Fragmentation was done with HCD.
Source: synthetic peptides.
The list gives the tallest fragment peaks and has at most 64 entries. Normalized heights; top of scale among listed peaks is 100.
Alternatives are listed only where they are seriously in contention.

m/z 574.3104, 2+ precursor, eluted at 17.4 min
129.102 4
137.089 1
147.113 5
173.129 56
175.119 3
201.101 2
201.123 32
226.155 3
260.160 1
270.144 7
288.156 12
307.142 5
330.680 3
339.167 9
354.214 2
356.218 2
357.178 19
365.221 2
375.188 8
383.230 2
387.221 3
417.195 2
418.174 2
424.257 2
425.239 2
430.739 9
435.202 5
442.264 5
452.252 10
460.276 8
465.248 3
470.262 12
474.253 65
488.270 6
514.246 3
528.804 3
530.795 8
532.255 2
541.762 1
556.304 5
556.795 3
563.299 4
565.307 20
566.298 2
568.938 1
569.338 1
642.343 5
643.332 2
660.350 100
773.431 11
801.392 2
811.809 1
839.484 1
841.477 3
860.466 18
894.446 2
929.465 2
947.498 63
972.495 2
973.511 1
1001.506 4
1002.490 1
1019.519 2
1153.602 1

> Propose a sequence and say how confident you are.
SLSSLPKQC[+57.0215]K
Certainty: very high

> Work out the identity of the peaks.
129.102 y1-18; 147.113 y1; 173.129 a2; 201.123 b2; 226.155 int(PK); 260.160 a3; 270.144 b3-18; 288.156 b3; 307.142 y2; 330.680 y5^2+; 354.214 int(PKQ); 357.178 b4-18; 375.188 b4; 387.221 y6^2+; 417.195 y3-18; 418.174 y3-17; 430.739 y7^2+; 435.202 y3; 460.276 a5; 465.248 y8-18^2+; 470.262 b5-18; 474.253 y8^2+; 488.270 b5; 514.246 int(PKQC[+57.0215]); 530.795 y9^2+; 563.299 y4; 565.307 precursor-18^2+; 660.350 y5; 773.431 y6; 841.477 b8; 860.466 y7; 947.498 y8; 973.511 a9; 1001.506 b9

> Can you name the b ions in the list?
b2, b3, b4, b5, b8 and b9.

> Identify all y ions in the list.
y1, y2, y3, y4, y5, y6, y7, y8 and y9.

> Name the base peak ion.
Identity of m/z 660.350: y5 - the last 5 residues (PKQCK), charge 1+.